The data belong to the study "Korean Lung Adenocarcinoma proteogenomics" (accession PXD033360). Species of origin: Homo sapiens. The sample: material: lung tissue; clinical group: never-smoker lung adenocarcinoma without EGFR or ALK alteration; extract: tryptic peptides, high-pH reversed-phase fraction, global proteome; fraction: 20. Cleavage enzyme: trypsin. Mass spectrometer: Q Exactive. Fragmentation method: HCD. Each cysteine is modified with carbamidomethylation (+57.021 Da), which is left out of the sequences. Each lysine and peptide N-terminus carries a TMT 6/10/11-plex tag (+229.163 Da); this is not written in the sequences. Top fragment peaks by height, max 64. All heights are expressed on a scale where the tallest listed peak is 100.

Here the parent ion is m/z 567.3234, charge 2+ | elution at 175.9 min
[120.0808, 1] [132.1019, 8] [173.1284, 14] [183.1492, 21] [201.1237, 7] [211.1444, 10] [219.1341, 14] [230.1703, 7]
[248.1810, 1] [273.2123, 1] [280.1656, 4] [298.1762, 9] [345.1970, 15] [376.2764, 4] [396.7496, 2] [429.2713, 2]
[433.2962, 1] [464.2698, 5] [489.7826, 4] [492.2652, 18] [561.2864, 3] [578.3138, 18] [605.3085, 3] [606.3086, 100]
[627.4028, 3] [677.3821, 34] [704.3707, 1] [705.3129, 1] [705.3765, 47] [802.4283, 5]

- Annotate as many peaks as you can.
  [(132.1019, "y1"), (219.1341, "y2"), (429.2713, "y4"), (345.1970, "b1"), (492.2652, "b2"), (606.3086, "b3"), (705.3765, "b4"), (802.4283, "b5"), (201.1237, "y2-H2O"), (464.2698, "a2"), (578.3138, "a3"), (677.3821, "a4"), (183.1492, "int PL-CO"), (211.1444, "int PL"), (280.1656, "int PLS-H2O"), (298.1762, "int PLS"), (120.0808, "Imm-F"), (230.1703, "cleaved tag")]

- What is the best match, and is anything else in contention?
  {"DFNVPLSI": 0.99}

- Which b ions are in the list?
  b1, b2, b3, b4 and b5.